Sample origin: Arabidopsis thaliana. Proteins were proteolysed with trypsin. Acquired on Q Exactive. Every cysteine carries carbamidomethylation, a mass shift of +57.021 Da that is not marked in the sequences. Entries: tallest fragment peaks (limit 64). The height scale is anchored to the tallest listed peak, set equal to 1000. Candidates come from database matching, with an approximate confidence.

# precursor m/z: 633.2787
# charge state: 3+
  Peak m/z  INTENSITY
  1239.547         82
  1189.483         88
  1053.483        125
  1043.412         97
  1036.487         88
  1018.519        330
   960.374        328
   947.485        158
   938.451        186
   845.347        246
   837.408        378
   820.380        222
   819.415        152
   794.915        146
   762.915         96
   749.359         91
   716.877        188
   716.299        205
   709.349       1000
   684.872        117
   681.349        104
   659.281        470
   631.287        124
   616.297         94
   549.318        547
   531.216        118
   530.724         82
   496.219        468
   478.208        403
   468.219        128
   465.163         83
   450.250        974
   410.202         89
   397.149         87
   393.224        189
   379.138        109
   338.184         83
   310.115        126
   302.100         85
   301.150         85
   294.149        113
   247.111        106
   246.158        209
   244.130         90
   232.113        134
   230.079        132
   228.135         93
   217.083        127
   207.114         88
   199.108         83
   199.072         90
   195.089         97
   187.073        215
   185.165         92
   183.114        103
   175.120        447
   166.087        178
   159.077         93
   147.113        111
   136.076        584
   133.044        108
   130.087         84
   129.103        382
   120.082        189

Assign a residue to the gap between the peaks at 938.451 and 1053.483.
The difference is 115.032, which corresponds to aspartate (D), residue mass 115.027.

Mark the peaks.
y1 175.120, y2 246.158, y3 393.224, y4 450.250, y5 549.318, y6 709.349, y7 837.408, y8 938.451, y9 1053.483, y11 1239.547, b2 195.089, b3 310.115, b4 397.149, b5 496.219, b6 659.281, b7 716.299, b8 845.347, b9 960.374, b10^2 531.216, b11 1189.483, y7-NH3 820.380, b4-H2O 379.138, b5-H2O 478.208, b10-H2O 1043.412, a5 468.219, a6 631.287, internal GE-CO 159.077, internal GE 187.073, internal DT-H2O 199.072, internal DT 217.083, internal GED 302.100, internal YGED 465.163, imm(F) 120.082, imm(C(cam)) 133.044, imm(Y) 136.076

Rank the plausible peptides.
* HGDSVYGEDTQCVGFAR 99%

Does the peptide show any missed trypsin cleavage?
The peptide contains none.

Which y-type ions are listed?
y1, y2, y3, y4, y5, y6, y7, y8, y9 and y11.

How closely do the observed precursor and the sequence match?
The error is +4.3 ppm, given a calculated m/z of 633.2760.